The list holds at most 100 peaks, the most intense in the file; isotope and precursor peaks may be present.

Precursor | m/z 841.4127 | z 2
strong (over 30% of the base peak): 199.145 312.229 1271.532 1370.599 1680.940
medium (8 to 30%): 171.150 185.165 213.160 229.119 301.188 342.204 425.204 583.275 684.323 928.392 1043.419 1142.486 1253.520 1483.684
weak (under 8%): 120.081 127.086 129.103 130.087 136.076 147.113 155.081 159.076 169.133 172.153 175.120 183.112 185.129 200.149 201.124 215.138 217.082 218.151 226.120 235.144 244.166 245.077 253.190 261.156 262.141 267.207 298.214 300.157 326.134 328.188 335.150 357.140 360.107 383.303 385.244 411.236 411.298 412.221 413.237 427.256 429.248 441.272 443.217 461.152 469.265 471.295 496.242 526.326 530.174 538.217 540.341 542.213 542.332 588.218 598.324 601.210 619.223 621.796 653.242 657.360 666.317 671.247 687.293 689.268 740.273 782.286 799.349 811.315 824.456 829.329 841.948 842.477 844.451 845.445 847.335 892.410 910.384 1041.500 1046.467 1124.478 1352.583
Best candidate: VVIVEVDEDTSAYDK
Est. probability: 99%
PTMs: none
Formula: C73H116N16O29
Calculated monoisotopic mass: 1680.8094 Da
Intensity explained: 68%
Bonds covered: 13 of 14
Protein match: Sulfurtransferase (SRIMR7_16605, A0ABY3Z0J4)
Protein's organism: Streptomyces rimosus
Residues whose order the peaks leave open: none
Annotation: y1 147.113; y2 262.141; y3 425.204; y4 496.242; y5 583.275; y6 684.323; y7 799.349; y8 928.392; y9 1043.419; y10 1142.486; y11 1271.532; y12 1370.599; y13 1483.684; b2 199.145; b3 312.229; b4 411.298; b5 540.341; y1-H2O 129.103; y1-NH3 130.087; y6-H2O 666.317; y8-H2O 910.384; y10-H2O 1124.478; y11-H2O 1253.520; y12-H2O 1352.583; a2 171.150; a4 383.303; int SA 159.076; int VI-CO 185.165; int VE-CO 201.124; int VI 213.160; int DT 217.082; int VE 229.119; int DE 245.077; int VEV 328.188; int IVE 342.204; int DED 360.107; int VIVE 441.272; int VEVD 443.217; int DEDT 461.152; imm. Y 136.076; a2+i 172.153; b2+i 200.149

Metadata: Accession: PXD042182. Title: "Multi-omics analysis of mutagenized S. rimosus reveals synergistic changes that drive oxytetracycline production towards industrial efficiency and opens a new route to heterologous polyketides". The sample derives from Streptomyces rimosus subsp. rimosus. Sample conditions: material: cells. Proteins were digested with trypsin. The mass spectrometer was Q Exactive HF. Note that fragments of known charge are reported as if singly charged.